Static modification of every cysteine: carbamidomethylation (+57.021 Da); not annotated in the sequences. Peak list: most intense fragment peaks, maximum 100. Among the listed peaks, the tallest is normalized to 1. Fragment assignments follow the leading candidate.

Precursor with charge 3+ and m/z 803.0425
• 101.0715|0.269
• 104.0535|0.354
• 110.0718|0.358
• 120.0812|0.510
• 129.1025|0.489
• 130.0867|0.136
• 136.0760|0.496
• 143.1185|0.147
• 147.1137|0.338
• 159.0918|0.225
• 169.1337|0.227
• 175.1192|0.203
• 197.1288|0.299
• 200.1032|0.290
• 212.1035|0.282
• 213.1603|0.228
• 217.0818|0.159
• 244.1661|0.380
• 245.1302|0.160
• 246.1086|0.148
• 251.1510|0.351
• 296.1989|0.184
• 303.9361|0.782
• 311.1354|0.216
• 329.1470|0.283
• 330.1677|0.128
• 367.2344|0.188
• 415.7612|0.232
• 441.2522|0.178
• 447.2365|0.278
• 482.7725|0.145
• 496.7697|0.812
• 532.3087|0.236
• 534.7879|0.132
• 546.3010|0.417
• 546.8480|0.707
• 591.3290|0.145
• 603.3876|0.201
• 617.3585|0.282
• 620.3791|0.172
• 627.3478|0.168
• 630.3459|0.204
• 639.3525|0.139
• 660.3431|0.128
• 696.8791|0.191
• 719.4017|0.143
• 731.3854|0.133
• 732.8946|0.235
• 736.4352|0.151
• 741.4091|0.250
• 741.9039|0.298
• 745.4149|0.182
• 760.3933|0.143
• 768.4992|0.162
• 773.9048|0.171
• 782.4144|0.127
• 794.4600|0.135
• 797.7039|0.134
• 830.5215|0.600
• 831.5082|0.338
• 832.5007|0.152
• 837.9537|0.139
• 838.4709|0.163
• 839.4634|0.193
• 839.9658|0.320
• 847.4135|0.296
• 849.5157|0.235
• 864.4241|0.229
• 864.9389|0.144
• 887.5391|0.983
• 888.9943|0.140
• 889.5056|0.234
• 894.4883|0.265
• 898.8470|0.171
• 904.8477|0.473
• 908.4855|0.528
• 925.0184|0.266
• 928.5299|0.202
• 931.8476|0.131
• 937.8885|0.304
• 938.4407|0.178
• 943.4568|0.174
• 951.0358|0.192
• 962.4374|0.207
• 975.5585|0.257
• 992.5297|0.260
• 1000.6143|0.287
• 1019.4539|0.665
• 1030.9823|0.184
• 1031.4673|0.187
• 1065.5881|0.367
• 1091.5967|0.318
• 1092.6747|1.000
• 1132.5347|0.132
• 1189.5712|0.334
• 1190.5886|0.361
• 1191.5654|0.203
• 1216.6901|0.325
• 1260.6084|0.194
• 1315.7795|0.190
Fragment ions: 908.4855 (y8+) | 136.0760 (immonium Y) | 129.1025 (y1-H2O+) | 104.0535 (immonium M) | 147.1137 (y1+) | 329.1470 (b4-H2O+) | 617.3585 (y6+) | 101.0715 (immonium Q) | 864.4241 (y15++) | 159.0918 (immonium W) | 1030.9823 (y17++) | 745.4149 (y7+) | 246.1086 (b3+) | 130.0867 (y1-NH3+)
Putative IDs:
1) SGTTWM[+15.9949]SEIMDMIYQGGKLDK - moderate, 65%
2) SGTTWMSEIM[+15.9949]DMIYQGGKLDK - very low, 10%
3) SGTTWMSEIMDM[+15.9949]IYQGGKLDK - very low, 10%
Precursor neutral mass: 2406.106 Da
Likely interfering peptide: VPFIHVGNQVVSELGPIVQFVK (3+), giving 197.1288 (b2+) | 620.3791 (y5+) | 887.5391 (y8+) | 992.5297 (b9+) | 1000.6143 (y9+) | 1091.5967 (b10+) | 1216.6901 (y11+)

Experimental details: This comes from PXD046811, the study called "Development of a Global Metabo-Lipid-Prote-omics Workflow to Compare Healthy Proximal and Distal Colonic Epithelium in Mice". The analysed material came from Mus musculus. Experimental condition: genotype: wild type; health: healthy. Cleaved with trypsin. Instrument = Q Exactive HF-X; fragmentation = HCD.